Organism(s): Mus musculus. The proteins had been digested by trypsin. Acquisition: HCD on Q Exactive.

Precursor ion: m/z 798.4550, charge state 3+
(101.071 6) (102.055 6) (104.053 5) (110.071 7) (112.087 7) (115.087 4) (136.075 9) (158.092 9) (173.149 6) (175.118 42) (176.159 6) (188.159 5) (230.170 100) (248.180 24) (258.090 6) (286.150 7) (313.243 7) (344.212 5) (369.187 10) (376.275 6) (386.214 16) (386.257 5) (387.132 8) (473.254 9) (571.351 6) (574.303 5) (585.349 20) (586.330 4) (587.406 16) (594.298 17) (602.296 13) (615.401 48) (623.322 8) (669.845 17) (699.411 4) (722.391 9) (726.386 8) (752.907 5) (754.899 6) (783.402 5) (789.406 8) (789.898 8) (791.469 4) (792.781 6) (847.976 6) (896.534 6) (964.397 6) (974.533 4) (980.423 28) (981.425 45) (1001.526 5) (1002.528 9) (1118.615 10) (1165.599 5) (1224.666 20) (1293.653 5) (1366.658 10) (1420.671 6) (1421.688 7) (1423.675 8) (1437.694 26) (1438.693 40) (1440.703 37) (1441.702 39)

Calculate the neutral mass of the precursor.
The expression (m/z − 1.00728) × 3 evaluates to 2392.343 Da.

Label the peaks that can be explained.
y1 +R = 175.12 | y4 +PGG = 386.21 | y6 +TV = 586.33 | y7 +L = 699.41 | y12 = 1224.67 | y13++ +K[TMT6plex] = 791.47 | y15++ +PI = 896.53 | b1 +[TMT6plex]-N = 344.21 | b2 +E = 473.25 | b3 +E = 602.30 | b6++ +PIK[TMT6plex] = 585.35 | b11++ = 847.98 | y1-NH3 = 158.09 | y4-NH3 = 369.19 | a3 = 574.30 | p-NH3+++ = 792.78 | immonium E = 102.06 | immonium R-NH3 = 112.09 | cleaved tag = 230.17

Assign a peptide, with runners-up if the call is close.
[TMT6plex]-NEEPIK[TMT6plex]PNTNVLTVPGGR
How sure: very high
Not ruled out: n/a

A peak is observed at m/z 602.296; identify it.
The peak at m/z 602.296 is b3: the first 3 residues (NEE), charge 1+.